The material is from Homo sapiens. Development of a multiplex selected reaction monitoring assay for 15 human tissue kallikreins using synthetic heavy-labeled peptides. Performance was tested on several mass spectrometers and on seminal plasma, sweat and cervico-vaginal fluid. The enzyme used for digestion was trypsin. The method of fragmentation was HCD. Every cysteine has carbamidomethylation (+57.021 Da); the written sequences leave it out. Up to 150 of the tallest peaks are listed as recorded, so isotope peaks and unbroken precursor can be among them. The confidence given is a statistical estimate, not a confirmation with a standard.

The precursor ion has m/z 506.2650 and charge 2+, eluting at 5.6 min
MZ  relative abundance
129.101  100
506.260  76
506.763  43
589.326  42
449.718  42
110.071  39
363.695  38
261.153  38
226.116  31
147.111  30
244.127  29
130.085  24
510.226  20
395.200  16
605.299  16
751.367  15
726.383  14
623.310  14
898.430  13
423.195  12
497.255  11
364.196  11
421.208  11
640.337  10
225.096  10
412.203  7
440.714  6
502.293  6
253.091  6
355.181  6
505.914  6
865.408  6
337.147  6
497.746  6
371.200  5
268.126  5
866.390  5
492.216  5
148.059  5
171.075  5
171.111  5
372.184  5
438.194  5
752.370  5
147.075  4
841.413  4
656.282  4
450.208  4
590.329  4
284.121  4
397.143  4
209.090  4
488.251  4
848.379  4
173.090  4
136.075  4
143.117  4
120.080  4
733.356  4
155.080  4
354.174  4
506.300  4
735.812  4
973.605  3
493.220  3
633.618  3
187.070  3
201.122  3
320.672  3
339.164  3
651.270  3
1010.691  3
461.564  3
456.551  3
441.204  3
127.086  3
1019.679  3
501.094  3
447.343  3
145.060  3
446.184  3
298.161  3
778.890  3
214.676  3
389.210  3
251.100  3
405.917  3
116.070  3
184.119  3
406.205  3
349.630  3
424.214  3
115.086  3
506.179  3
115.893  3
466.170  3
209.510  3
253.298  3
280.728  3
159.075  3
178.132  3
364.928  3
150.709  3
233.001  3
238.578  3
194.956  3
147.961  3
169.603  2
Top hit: LGDHSLQNK (99%)
Calculated mass: 1010.5145 Da
Error: +0.9 ppm
Taxon: Homo sapiens
Peak labels: 147.111 = y1+, 261.153 = y2+, 389.210 = y3+, 502.293 = y4+, 589.326 = y5+, 726.383 = y6+, 363.695 = y6++, 841.413 = y7+, 421.208 = y7++, 898.430 = y8+, 449.718 = y8++, 171.111 = b2+, 423.195 = b4+, 510.226 = b5+, 623.310 = b6+, 751.367 = b7+, 865.408 = b8+, 129.101 = y1-H2O+, 130.085 = y1-NH3+, 244.127 = y2-NH3+, 371.200 = y3-H2O+, 372.184 = y3-NH3+, 355.181 = y6-NH3++, 412.203 = y7-H2O++, 440.714 = y8-H2O++, 441.204 = y8-NH3++, 268.126 = b3-H2O+, 492.216 = b5-H2O+, 605.299 = b6-H2O+, 733.356 = b7-H2O+, 848.379 = b8-NH3+, 143.117 = a2+, 395.200 = a4+, 497.255 = p-H2O++, 497.746 = p-NH3++, 506.260 = p++, 201.122 = internal-SL, 225.096 = internal-HS, 253.091 = internal-DH, 397.143 = internal-GDHS, 110.071 = immonium H, 364.196 = y6++ isotope, 506.763 = p++ isotope, 590.329 = y5+ isotope, 752.370 = b7+ isotope